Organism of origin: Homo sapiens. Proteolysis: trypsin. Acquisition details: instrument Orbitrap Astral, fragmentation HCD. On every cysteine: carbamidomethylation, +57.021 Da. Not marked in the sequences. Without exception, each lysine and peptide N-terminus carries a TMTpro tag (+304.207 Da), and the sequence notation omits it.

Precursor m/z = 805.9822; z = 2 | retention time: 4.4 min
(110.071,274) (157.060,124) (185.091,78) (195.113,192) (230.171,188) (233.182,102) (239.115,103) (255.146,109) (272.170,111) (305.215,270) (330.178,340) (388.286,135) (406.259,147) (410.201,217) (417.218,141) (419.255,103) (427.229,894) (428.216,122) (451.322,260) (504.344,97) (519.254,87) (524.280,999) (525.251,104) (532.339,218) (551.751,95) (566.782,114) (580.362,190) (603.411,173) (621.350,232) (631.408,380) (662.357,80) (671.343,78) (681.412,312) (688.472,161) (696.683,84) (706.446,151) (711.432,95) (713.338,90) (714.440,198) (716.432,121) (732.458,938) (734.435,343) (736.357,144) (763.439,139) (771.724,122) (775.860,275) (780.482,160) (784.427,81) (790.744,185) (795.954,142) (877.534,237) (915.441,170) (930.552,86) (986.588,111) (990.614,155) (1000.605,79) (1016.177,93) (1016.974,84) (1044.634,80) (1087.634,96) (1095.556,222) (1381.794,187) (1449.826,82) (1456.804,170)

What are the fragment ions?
{"451.322": "y1 +K", "580.362": "y2 +E", "681.412": "y3 +T", "780.482": "y4 +V", "877.534": "y5 +P", "990.614": "y6 +L", "406.259": "b1 +T", "621.350": "b3 +QS", "734.435": "b4 +L", "930.552": "b6 +PV", "763.439": "y4-17", "716.432": "b4-18", "706.446": "a4", "305.215": "tag ion"}

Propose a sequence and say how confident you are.
TQSLPVTEK
Est. probability: 99%